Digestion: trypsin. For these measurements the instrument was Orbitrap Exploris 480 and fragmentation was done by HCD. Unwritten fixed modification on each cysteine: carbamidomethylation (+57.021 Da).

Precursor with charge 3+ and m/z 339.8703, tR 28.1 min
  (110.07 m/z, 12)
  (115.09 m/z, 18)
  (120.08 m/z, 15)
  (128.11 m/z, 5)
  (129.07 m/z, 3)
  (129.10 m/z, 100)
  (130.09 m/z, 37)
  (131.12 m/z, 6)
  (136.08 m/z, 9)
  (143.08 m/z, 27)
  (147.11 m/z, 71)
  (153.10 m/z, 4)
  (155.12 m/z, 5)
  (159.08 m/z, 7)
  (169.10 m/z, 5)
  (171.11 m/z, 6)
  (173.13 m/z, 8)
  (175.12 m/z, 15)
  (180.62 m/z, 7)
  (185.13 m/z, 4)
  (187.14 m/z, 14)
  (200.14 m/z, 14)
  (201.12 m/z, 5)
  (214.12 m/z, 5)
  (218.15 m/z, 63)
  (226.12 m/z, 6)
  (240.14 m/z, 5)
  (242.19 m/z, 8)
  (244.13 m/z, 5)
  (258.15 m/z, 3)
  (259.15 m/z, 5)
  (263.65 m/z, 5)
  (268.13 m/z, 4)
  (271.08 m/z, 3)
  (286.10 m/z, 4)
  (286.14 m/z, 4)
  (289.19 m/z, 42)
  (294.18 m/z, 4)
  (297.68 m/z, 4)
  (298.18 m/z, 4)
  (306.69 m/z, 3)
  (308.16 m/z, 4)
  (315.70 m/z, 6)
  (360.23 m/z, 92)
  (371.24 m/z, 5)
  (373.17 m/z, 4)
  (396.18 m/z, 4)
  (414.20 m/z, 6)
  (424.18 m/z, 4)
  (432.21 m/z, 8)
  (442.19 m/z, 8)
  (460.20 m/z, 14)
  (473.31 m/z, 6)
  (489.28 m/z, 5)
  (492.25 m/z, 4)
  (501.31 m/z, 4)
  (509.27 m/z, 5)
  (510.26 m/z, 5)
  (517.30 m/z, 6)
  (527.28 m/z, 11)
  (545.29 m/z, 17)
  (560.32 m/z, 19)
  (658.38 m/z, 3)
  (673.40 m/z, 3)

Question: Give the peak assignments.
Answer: 129.10 = y1-H2O, 360.23 = y4, 147.11 = y1, 218.15 = y2, 289.19 = y3, 130.09 = y1-NH3, 143.08 = int. AA, 115.09 = int. AA-CO, 545.29 = b5, 200.14 = y2-H2O, 527.28 = b5-H2O, 242.19 = b2, 432.21 = int. KESS, 180.62 = y4²⁺, 473.31 = y5, 517.30 = a5, 240.14 = int. KE-H2O, 201.12 = y2-NH3, 214.12 = int. AAA, 185.13 = int. IA, 258.15 = int. KE, 658.38 = b6

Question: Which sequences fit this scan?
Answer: LKESSIAAAK, probability 99%

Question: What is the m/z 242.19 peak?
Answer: You are looking at b2 at m/z 242.19, which corresponds to the first 2 residues (LK), charge 1+.

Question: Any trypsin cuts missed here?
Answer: 1, on the C-terminal side of K2.

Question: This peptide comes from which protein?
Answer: Beta-ureidopropionase (100329149, D2Y5R5), residues 39 to 48.

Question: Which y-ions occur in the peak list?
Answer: y1, y2, y3, y4 and y5.